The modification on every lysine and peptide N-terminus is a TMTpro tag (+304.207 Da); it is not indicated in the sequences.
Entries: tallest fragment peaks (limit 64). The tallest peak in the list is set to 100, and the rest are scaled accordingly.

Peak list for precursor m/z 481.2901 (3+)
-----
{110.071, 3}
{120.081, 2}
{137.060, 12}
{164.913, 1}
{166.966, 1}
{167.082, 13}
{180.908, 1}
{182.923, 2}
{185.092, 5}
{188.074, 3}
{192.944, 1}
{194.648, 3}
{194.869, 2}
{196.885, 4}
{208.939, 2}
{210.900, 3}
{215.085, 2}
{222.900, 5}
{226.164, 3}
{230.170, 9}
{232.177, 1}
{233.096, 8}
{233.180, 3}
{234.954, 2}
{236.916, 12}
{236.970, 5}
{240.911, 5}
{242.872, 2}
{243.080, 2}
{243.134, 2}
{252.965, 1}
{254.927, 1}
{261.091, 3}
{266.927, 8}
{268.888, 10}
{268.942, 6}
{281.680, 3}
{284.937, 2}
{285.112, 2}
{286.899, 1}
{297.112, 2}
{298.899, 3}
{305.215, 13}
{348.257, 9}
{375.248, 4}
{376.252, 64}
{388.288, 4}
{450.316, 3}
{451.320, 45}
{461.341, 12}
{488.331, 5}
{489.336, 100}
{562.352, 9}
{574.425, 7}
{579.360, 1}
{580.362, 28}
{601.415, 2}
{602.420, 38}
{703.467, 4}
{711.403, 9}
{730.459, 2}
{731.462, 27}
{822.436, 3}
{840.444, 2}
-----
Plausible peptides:
1. ALIEMEK | 99%
Modified residues: only the fixed ones
Monoisotopic mass: 1440.8507 Da
Precursor mass error: -1.6 ppm
Intensity explained: 71%
Cleavages seen: 6 of 6
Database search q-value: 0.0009
Protein match: Non-POU domain-containing octamer-binding protein (NONO, Q15233)
Species: Homo sapiens
Observed mass: 1440.848 Da
Matched peaks:
| m/z | ion |
|---|---|
| 451.32 | y1 |
| 226.16 | y1^2 |
| 580.36 | y2 |
| 711.40 | y3 |
| 840.44 | y4 |
| 376.25 | b1 |
| 489.34 | b2 |
| 602.42 | b3 |
| 731.46 | b4 |
| 562.35 | y2-H2O |
| 281.68 | y2-H2O^2 |
| 822.44 | y4-H2O |
| 348.26 | a1 |
| 461.34 | a2 |
| 574.43 | a3 |
| 703.47 | a4 |
| 233.10 | internal-EM-CO |
| 243.08 | internal-EM-H2O |
| 243.13 | internal-IE |
| 261.09 | internal-EM |
| 305.22 | cleaved tag |

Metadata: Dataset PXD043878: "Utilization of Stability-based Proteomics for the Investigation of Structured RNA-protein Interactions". Sample species: Homo sapiens. Sample conditions: strain: LNCaP; material: nuclear lysate. Enzyme: trypsin. Instrument = Orbitrap Exploris 480; fragmentation = HCD.